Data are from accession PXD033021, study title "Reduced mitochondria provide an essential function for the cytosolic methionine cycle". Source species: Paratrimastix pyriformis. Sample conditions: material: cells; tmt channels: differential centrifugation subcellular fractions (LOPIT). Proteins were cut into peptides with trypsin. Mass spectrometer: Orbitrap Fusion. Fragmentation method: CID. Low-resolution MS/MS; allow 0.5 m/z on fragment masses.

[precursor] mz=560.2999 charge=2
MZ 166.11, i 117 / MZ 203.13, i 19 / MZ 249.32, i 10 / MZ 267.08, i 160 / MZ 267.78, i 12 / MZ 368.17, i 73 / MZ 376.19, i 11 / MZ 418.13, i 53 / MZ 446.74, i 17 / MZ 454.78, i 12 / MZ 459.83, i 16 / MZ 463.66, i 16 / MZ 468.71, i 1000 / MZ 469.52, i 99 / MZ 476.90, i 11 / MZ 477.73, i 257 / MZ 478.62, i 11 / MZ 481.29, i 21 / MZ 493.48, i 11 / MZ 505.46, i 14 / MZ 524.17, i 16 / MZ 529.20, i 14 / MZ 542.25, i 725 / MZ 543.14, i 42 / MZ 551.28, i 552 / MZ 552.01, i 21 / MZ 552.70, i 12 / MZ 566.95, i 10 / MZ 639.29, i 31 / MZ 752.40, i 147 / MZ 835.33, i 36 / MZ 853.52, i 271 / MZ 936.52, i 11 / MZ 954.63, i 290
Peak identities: 166.11 is y1 +F, 267.08 is y2 +T, 368.17 is y3 +T, 481.29 is y4 +I, 639.29 is b3 +(+229.16)-FFD, 752.40 is b4 +I, 853.52 is b5 +T, 954.63 is b6 +T, 835.33 is b5-H2O, 936.52 is b6-H2O, 551.28 is prec-H2O++, 552.01 is prec-NH3++
Ranking:
* (+229.16)-FFDITTF [99%]
Theoretical neutral mass: 1118.5851 Da; Error: +0.1 ppm; Bond coverage: 4 of 6; Neutral mass: 1118.585 Da; Order taken from the database: F1-D3